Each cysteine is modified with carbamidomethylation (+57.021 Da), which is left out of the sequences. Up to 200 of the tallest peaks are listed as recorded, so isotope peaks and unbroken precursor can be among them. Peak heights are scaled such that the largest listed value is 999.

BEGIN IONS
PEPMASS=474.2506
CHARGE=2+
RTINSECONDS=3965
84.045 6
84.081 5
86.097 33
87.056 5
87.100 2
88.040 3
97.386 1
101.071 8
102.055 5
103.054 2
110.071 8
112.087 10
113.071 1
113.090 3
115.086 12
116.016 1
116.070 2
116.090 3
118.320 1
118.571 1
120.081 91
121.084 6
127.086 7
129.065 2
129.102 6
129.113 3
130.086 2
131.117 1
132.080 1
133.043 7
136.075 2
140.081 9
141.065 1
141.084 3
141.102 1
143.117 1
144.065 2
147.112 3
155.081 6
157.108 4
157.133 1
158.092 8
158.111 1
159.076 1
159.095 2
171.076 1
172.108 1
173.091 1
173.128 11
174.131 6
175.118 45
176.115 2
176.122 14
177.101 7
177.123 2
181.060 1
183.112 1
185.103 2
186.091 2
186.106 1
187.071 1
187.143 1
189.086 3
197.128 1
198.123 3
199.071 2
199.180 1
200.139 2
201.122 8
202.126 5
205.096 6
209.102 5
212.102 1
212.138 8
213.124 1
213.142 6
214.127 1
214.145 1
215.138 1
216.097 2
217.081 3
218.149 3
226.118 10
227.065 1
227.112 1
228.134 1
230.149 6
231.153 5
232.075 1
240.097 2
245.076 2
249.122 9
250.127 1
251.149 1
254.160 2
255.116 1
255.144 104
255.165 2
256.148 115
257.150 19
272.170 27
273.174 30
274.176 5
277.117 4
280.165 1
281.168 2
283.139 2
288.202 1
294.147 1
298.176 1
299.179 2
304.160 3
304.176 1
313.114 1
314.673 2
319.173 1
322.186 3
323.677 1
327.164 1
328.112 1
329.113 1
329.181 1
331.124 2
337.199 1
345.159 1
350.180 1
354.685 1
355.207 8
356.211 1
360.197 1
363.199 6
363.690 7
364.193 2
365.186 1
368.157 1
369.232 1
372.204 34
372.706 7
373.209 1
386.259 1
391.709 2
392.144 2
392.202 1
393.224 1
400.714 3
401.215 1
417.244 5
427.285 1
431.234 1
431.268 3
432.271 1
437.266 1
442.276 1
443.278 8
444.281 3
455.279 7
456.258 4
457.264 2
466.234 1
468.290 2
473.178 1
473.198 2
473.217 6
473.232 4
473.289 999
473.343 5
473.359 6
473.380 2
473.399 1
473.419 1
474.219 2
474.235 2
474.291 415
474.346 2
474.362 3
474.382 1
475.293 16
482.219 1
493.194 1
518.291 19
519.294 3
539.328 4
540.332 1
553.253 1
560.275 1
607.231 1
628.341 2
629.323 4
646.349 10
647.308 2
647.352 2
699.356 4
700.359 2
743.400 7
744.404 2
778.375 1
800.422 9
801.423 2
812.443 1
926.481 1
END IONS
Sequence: FGPQTLER, 0.99
Formula: C42H66N12O13
Calculated mass: 946.4872 Da
Matched intensity: 16%
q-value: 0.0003
Source protein: Laminin subunit alpha-5 (LAMA5, O15230)
Residues: 199-206
Organism: Homo sapiens
Observed mass: 946.487 Da
Residues whose order the peaks leave open: none
Interpreted peaks: 120.081 imm(F), 175.118 y1, 372.204 y6++, 86.097 imm(L/I), 518.291 y4, 176.122 y1 iso1, 112.087 imm(R-NH3), 646.349 y5, 800.422 y7, 101.071 imm(Q), 158.092 y1-NH3, 743.400 y6, 363.690 y6-NH3++, 177.101 a2, 372.706 y6++ iso1, 121.084 imm(F) iso1, 205.096 b2, 84.045 imm(E-H2O), 363.199 y6-H2O++, 417.244 y3, 102.055 imm(E), 629.323 y5-NH3, 157.108 y1-H2O, 400.714 y7++, 304.160 y2, 129.113 imm(R), 519.294 y4 iso1, 113.090 imm(R-NH3) iso1, 391.709 y7-H2O++, 801.423 y7 iso1, 87.100 imm(L/I) iso1, 744.404 y6 iso1, 314.673 y5-H2O++, 647.352 y5 iso1, 364.193 y6-NH3++ iso1, 628.341 y5-H2O, 177.123 y1 iso2, 283.139 int GPQ, 392.202 y7-NH3++, 158.111 y1-H2O iso1, 401.215 y7++ iso1, 327.164 int PQT, 373.209 y6++ iso2, 323.677 y5++

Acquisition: Sample from Homo sapiens. Sample details: material: liver tissue; extract: insoluble fraction (RIPA pellet re-extraction). Enzymatic digestion was performed using trypsin. Instrument and fragmentation method: Q Exactive Plus, HCD.